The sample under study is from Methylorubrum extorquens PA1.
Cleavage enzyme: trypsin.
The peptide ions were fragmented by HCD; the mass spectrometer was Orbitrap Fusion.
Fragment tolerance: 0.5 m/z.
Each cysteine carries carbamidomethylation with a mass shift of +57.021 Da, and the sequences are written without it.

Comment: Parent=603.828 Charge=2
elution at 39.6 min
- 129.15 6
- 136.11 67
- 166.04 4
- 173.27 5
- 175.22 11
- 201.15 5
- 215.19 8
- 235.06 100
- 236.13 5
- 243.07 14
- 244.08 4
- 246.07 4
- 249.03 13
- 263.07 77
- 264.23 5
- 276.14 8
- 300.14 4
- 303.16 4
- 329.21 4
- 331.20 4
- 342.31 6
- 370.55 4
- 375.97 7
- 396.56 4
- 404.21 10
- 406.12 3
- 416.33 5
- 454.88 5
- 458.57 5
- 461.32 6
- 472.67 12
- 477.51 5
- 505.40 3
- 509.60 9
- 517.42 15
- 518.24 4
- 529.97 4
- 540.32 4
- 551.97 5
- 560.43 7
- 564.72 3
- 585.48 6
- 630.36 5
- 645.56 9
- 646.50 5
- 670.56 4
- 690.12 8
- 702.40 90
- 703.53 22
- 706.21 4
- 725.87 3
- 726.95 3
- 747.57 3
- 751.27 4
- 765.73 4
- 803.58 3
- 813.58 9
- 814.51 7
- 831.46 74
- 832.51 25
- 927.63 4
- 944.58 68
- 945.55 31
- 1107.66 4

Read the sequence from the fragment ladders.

The precursor at m/z 603.828 with charge 2+ has a neutral mass of 1205.641 Da.

From the C-terminus, the y series, with water plus one proton (19.018) as its origin:
y1 175.22: +156.20 = R
y2 276.14: +100.92 = T
y3 404.21: +128.07 = K/Q
y4 517.42: +113.21 = L/I
y5 645.56: +128.14 = K/Q
y6 702.40: +56.84 = G
y7 831.46: +129.06 = E
y8 944.58: +113.12 = L/I
y9 1107.66: +163.08 = Y
Subtract the last y ion from the whole peptide (MH+): 98.99 = V

b series, N-terminal residue first, counted from a proton (1.007):
b2 263.07: +262.06 = a gap that fits D + F, or D + M(+15.99), or M + M, or V + Y (order open)
b4 505.40: +242.33 = a gap that fits E + L/I, or K/Q + N (order open)
b(n) 803.58: +298.18 = a gap, left open
Last b ion to whole peptide (MH+, less water): 385.06 = a gap, left open

So the match is VYIEGQLQTR, and its mass works out to 1205.640 Da. The ladders do not distinguish L from I or K from Q.

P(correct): 99%
Fragment ions: immonium Y (136.11) | y1 (175.22) | a2 (235.06) | b2 (263.07) | y2 (276.14) | y3 (404.21) | y7^2 (416.33) | y8^2 (472.67) | b4 (505.40) | y4 (517.42) | y4+i (518.24) | y5 (645.56) | y5+i (646.50) | y6 (702.40) | y6+i (703.53) | b7 (803.58) | y7-H2O (813.58) | y7 (831.46) | y7+i (832.51) | y8 (944.58) | y8+i (945.55) | y9 (1107.66)